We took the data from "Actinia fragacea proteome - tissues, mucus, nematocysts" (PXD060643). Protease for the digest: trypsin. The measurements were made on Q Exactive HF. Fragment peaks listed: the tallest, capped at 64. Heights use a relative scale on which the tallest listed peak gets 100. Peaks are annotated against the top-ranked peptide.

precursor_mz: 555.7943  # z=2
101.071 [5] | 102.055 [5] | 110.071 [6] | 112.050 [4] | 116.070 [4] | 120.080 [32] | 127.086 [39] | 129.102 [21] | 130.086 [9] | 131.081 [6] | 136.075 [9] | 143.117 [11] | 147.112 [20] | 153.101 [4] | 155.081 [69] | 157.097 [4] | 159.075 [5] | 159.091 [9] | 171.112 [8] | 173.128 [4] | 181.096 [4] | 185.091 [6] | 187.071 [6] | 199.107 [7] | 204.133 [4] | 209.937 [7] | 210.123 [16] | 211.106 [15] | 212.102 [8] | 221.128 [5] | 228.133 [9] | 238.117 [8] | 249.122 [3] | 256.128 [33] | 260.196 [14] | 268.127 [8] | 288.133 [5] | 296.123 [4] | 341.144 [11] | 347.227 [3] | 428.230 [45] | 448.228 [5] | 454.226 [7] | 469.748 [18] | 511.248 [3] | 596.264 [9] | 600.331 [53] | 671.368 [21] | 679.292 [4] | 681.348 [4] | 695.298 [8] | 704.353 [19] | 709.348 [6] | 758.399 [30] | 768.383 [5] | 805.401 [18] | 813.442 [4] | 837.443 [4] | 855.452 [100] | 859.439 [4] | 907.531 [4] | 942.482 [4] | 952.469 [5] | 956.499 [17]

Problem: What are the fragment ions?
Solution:
mz,ion
147.112,y1
260.196,y2
600.331,y5
671.368,y6
758.399,y7
855.452,y8
428.230,y8++
956.499,y9
155.081,b2
256.128,b3
511.248,b6
129.102,y1-H2O
130.086,y1-NH3
837.443,y8-H2O
469.748,y9-H2O++
238.117,b3-H2O
127.086,a2
228.133,a3
131.081,int SA-CO
157.097,int PS-CO
159.075,int SA
171.112,int PT-CO
181.096,int PT-H2O
185.091,int PS
199.107,int PT
212.102,int PN
341.144,int PNE
454.226,int PNEL
596.264,int PSAPNE
102.055,immonium E

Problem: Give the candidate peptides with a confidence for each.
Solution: GPTPSAPNELK - confident

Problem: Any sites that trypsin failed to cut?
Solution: The peptide contains none.

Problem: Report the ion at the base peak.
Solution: It is y8 at m/z 855.452: the last 8 residues (PSAPNELK), charge 1+.

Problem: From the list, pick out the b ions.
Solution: b2, b3 and b6.